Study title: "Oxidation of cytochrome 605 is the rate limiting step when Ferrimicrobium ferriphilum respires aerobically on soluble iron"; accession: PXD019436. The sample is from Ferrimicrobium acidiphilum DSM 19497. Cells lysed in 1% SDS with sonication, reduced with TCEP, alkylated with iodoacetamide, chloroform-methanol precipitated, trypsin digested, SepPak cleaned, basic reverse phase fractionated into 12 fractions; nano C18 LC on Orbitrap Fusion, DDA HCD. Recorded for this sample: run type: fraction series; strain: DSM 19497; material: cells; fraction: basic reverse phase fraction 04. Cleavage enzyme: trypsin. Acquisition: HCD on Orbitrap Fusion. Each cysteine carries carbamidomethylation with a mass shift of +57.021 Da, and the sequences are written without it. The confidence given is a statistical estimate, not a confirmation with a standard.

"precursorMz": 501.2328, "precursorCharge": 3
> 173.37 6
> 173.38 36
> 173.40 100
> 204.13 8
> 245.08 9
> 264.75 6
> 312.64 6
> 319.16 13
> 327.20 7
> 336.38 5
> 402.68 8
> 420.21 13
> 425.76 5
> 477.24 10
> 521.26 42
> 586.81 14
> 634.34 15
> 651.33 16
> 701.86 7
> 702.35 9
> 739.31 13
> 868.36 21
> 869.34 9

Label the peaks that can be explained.
204.13	y2 +GK
319.16	y3 +N[Deamidated]
420.21	y4 +T
521.26	y5 +T
634.34	y6 +I
477.24	b4
312.64	b5++ +M[Oxidation]
739.31	b6 +D
868.36	b7 +E

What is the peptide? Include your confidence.
HPELM[Oxidation]DEITTN[Deamidated]GK 98%